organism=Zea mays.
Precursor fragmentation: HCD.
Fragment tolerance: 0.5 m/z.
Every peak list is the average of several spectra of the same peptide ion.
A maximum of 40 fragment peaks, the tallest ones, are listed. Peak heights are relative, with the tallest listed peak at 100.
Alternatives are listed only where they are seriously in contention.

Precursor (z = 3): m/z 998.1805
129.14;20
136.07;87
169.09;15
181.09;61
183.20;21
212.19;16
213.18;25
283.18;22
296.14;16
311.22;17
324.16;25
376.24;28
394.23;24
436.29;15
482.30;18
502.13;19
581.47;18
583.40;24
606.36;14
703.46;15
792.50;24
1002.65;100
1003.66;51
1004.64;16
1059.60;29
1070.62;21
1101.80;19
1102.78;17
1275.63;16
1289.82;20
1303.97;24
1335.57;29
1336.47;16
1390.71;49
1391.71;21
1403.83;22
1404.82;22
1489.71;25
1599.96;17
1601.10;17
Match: YC[+57.0215]PNALVNM[+15.9949]ISNPVNSTVPIAAEVFKK
Estimated probability: 0.90
PTMs: carbamidomethylation on C2 and oxidation on M9; Formula: C133H214N34O40S2; Calculated mass: 2991.5198 Da; Bonds covered: 8 of 26; Order not fixed by the main ion series: Y1-C2, P3-A5, L6-N12, P13-V14, S16-T17, P19-I20, A21-K27
Peaks accounted for:
129.14;20 (y1-H2O)
136.07;87 (immonium Y)
169.09;15 (n/a)
181.09;61 (n/a)
183.20;21 (n/a)
212.19;16 (n/a)
213.18;25 (n/a)
283.18;22 (n/a)
296.14;16 (a2)
311.22;17 (n/a)
324.16;25 (b2)
376.24;28 (n/a)
394.23;24 (n/a)
436.29;15 (n/a)
482.30;18 (n/a)
502.13;19 (n/a)
581.47;18 (n/a)
583.40;24 (n/a)
606.36;14 (b5)
703.46;15 (y6-H2O)
792.50;24 (y7)
1002.65;100 (y9)
1003.66;51 (y9 isotope)
1004.64;16 (n/a)
1059.60;29 (n/a)
1070.62;21 (n/a)
1101.80;19 (y10)
1102.78;17 (y10 isotope)
1275.63;16 (n/a)
1289.82;20 (y12)
1303.97;24 (n/a)
1335.57;29 (y25++)
1336.47;16 (n/a)
1390.71;49 (n/a)
1391.71;21 (n/a)
1403.83;22 (y13)
1404.82;22 (y13 isotope)
1489.71;25 (n/a)
1599.96;17 (y15)
1601.10;17 (y15 isotope)